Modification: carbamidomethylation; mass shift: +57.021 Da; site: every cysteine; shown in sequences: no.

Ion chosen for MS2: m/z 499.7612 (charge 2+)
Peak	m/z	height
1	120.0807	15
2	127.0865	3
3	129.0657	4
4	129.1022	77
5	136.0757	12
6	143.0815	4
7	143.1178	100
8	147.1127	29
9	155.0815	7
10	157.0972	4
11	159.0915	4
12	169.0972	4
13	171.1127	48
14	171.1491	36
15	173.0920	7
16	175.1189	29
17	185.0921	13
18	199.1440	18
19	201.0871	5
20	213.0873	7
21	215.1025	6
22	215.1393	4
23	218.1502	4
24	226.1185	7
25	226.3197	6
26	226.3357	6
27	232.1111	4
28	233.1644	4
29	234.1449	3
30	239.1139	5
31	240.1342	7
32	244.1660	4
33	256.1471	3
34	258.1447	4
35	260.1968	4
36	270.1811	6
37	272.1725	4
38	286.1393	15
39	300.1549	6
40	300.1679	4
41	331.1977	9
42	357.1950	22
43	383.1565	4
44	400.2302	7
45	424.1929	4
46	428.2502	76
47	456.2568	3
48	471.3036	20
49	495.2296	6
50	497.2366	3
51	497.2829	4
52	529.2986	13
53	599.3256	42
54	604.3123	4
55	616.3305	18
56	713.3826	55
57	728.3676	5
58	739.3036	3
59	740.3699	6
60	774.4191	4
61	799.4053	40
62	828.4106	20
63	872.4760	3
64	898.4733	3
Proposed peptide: AVDPSTPPSK
Estimated confidence: secure
Formula: C43H71N11O16; Calculated mass: 997.5080 Da; Matched intensity: 58%; Backbone bonds with an ion: 8 of 9; Protein match: Lysophosphatidic acid phosphatase type 6 (Acp6, F6Q1U6); Position in protein: 302-311; Protein's organism: Rattus norvegicus
Matched peaks:
129.1022,y1-H2O+
143.1178,a2+
147.1127,y1+
157.0972,int PS-CO
171.1127,b2+
185.0921,int PS
213.0873,int DP
215.1025,int VD
234.1449,y2+
256.1471,y5-H2O++
258.1447,a3+
286.1393,b3+
300.1549,y6-NH3++
331.1977,y3+
357.1950,y7++
428.2502,y4+
529.2986,y5+
616.3305,y6+
713.3826,y7+
828.4106,y8+
Probable co-eluting peptide: VVAEPQAQR, 2+, precursor 499.27. Ions: y1+ 175.1189, b2+ 199.1440, b3+ 270.1811, y5+ 599.3256, y6+ 728.3676, y7+ 799.4053, y8+ 898.4733

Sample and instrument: Organism of origin: Rattus norvegicus. The protease here was trypsin. For these measurements the instrument was Orbitrap Exploris 480.